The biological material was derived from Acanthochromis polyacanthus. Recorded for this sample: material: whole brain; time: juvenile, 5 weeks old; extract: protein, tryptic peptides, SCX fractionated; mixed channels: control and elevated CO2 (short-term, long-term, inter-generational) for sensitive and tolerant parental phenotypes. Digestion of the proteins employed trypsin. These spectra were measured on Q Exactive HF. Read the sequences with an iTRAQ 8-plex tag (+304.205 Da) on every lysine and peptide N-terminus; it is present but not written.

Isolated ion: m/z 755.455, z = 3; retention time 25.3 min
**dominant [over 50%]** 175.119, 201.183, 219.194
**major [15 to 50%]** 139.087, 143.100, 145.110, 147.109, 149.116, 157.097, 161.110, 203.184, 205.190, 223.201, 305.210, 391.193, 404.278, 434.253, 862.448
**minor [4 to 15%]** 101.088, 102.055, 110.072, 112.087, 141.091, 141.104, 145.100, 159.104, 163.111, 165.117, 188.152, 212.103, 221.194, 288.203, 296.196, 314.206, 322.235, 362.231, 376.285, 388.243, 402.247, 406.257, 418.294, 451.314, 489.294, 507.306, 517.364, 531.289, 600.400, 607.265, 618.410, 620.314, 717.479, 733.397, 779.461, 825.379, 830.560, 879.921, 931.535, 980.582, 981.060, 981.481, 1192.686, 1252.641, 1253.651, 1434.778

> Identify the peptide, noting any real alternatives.
VLTVINQTQKENLR 99%

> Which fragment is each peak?
102.055 -> imm(E), 112.087 -> imm(R-NH3), 175.119 -> y1, 288.203 -> y2, 296.196 -> int. LTV-H2O, 305.210 -> tag ion, 314.206 -> int. LTV, 376.285 -> a1, 402.247 -> y3, 404.278 -> b1, 517.364 -> b2, 531.289 -> y4, 600.400 -> b3-H2O, 618.410 -> b3, 717.479 -> b4, 830.560 -> b5, 980.582 -> b12-NH3++, 1192.686 -> y7, 1434.778 -> y9

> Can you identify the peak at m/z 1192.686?
It is y7 at m/z 1192.686: the last 7 residues (TQKENLR), charge 1+.